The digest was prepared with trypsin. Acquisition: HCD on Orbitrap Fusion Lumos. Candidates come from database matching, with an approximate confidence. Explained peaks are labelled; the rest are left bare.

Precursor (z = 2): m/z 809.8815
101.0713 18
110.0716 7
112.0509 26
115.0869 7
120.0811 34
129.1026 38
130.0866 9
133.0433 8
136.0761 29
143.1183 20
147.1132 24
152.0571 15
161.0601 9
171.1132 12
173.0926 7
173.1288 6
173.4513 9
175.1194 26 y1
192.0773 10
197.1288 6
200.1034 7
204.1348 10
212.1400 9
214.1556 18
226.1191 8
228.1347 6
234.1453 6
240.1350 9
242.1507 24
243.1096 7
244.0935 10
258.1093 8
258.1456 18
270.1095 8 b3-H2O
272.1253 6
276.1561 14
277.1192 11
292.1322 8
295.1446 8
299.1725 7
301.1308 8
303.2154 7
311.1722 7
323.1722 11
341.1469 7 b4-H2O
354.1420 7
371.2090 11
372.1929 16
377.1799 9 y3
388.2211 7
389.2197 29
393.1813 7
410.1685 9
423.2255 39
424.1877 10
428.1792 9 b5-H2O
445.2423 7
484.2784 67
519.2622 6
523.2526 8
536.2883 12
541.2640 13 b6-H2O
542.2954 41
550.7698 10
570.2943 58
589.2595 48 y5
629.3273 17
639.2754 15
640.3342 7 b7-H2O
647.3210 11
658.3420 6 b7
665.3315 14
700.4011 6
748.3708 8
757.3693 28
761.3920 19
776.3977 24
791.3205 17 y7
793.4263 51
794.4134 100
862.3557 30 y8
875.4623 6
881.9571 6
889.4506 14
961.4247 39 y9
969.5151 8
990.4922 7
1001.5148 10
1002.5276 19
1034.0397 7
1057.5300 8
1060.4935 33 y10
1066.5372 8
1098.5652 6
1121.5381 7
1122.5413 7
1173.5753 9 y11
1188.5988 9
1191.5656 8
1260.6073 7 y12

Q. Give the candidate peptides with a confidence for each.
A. ETGASIVVASDPDSDR, 99%